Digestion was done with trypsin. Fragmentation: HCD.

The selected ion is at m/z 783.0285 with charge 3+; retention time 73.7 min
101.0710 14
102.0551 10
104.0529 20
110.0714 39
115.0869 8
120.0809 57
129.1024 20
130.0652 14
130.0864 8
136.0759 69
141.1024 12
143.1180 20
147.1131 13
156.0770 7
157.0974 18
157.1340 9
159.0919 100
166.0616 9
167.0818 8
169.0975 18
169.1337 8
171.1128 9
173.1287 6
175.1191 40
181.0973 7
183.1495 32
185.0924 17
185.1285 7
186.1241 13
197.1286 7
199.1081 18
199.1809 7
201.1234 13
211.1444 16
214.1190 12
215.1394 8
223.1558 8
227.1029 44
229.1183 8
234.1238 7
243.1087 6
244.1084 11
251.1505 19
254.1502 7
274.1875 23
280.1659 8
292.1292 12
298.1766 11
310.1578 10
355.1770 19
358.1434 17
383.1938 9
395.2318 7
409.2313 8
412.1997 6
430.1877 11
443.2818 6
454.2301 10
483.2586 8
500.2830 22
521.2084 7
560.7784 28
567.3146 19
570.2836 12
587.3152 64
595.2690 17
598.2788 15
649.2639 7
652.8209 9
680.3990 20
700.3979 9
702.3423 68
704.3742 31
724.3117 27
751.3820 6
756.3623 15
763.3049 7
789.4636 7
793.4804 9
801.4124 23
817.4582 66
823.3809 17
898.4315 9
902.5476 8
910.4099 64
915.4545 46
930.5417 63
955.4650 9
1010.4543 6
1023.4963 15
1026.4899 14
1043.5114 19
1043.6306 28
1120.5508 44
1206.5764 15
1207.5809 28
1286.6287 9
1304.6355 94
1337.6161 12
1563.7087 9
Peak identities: imm. W (159.0919); imm. Y (136.0759); y6 (702.3423); y5 (587.3152); y8 (915.4545); y1 (175.1191); y2 (274.1875); y7 (801.4124); y4 (500.2830); imm. M (104.0529); WPA internal (355.1770); y9 (1043.5114); PEM internal (358.1434); y10 (1206.5764); b5 (598.2788); imm. Q (101.0710); y9-17 (1026.4899); y5-17 (570.2836); y11 (1337.6161); b3 (430.1877); b2 (244.1084); imm. E (102.0551); y13 (1563.7087); y8-17 (898.4315); y4-17 (483.2586); PEMYQ internal (649.2639); PEMYQN internal (763.3049); PEMY internal (521.2084); GWPA internal (412.1997); b8 (1010.4543)
Peptide matches:
  WGWPAWPEMYQNVDSPEVR - 0.99
Intensity explained: 36%
Bonds covered: 14 of 18
Order not fixed by the main ion series: W1-G2, P4-A5, P7-E8, P16-E17